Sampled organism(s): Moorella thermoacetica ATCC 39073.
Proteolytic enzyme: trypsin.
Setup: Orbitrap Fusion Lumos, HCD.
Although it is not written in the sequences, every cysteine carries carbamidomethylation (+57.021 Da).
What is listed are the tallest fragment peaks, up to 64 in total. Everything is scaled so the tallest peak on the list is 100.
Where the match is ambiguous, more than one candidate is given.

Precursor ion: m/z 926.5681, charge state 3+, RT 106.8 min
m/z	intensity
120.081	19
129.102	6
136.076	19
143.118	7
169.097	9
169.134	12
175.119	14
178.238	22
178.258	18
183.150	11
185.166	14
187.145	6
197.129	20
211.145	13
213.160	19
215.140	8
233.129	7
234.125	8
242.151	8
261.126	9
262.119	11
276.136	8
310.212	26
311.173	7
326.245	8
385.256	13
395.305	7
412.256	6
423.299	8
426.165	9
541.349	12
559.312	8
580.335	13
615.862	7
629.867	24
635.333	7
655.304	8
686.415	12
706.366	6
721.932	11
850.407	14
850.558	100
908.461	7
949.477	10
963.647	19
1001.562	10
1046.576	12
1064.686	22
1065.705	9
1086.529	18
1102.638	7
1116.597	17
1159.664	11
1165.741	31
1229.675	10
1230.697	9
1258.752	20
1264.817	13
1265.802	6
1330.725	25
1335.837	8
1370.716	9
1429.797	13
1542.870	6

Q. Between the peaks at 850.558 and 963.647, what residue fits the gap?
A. Gap: 113.089 | Match: leucine or isoleucine (L/I) | Residue mass: 113.084

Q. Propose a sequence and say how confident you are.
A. VIIAGAGGAAHLAGVLAAVTTLPVIGVPIR
Certainty: 99%

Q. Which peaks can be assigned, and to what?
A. [(850.558, "y8+"), (1165.741, "y11+"), (310.212, "internal-LPV"), (629.867, "b15++"), (1064.686, "y10+"), (197.129, "internal-PV"), (1258.752, "b15+"), (963.647, "y9+"), (213.160, "b2+"), (175.119, "y1+"), (185.166, "a2+"), (211.145, "internal-LP"), (385.256, "y3+"), (580.335, "b14++"), (1264.817, "y12+"), (686.415, "b16++"), (541.349, "y5+"), (169.134, "internal-PV-CO"), (1159.664, "b14+"), (183.150, "internal-LP-CO"), (721.932, "b17++"), (242.151, "internal-IAG"), (326.245, "b3+"), (215.140, "internal-TL"), (1335.837, "y13+"), (423.299, "internal-LPVI"), (1102.638, "b13+"), (187.145, "internal-TL-CO")]

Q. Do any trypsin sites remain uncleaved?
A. Zero.

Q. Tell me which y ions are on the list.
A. y1, y3, y5, y8, y9, y10, y11, y12 and y13.

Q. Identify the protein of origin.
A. N5-carboxyaminoimidazole ribonucleotide mutase (purE, Q2RGU0), residues 61 to 90.

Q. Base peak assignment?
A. mz=850.558; ion=y8+; description=the last 8 residues (PVIGVPIR), charge 1+